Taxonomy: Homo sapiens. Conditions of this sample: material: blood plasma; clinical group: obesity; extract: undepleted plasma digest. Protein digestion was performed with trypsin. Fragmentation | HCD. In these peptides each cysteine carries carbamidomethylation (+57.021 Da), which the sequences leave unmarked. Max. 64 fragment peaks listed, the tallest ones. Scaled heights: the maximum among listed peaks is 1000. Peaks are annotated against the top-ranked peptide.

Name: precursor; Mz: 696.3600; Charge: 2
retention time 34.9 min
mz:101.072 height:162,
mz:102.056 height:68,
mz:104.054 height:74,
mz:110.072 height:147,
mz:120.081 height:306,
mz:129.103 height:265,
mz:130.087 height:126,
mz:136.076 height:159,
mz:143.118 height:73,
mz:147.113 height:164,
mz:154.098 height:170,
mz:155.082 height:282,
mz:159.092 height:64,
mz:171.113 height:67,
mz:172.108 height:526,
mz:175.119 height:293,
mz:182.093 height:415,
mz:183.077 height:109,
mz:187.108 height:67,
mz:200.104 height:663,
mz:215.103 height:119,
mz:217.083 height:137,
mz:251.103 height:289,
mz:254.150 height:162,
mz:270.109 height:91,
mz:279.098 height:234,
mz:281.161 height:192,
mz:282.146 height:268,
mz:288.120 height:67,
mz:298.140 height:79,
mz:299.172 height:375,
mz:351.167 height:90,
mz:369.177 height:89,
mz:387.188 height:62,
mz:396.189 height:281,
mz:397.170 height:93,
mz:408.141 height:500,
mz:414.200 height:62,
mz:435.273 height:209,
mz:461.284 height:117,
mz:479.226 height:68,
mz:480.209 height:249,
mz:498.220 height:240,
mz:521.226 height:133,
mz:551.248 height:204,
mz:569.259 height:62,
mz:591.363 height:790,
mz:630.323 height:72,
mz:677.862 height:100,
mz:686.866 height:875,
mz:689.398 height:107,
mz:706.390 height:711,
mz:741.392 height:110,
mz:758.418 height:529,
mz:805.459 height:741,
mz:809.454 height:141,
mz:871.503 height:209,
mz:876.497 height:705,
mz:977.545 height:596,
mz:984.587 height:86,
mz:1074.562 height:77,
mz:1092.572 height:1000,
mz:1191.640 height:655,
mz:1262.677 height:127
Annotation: 1092.572 is y10, 686.866 is parent-H2O++, 591.363 is y5, 805.459 is y7, 706.390 is y6, 876.497 is y8, 200.104 is b2, 1191.640 is y11, 977.545 is y9, 172.108 is a2, 182.093 is b2-H2O, 299.172 is b3, 120.081 is immonium F, 175.119 is y1, 396.189 is b4-H2O, 282.146 is b3-NH3, 498.220 is b5-NH3, 435.273 is y3, 281.161 is b3-H2O, 101.072 is a1, 217.083 is int(DT), 1262.677 is y12, 215.103 is int(VD), 183.077 is b2-NH3, 397.170 is b4-NH3, 270.109 is int(DTA-H2O), 1074.562 is y10-H2O, 143.118 is int(AV-CO), 187.108 is int(VD-CO), 288.120 is int(DTA), 171.113 is int(AV), 414.200 is b4, 387.188 is int(AVDT), 569.259 is b6-NH3
Proposed peptides: {"QAVDTAVDGVFIR at M+1": 0.90}
Chemical formula: C61H99N17O20; Monoisotopic mass: 1389.7252 Da; Source protein: Inter-alpha-trypsin inhibitor heavy chain H1 (ITIH1, P19827); Residues: 42-54; Species: Homo sapiens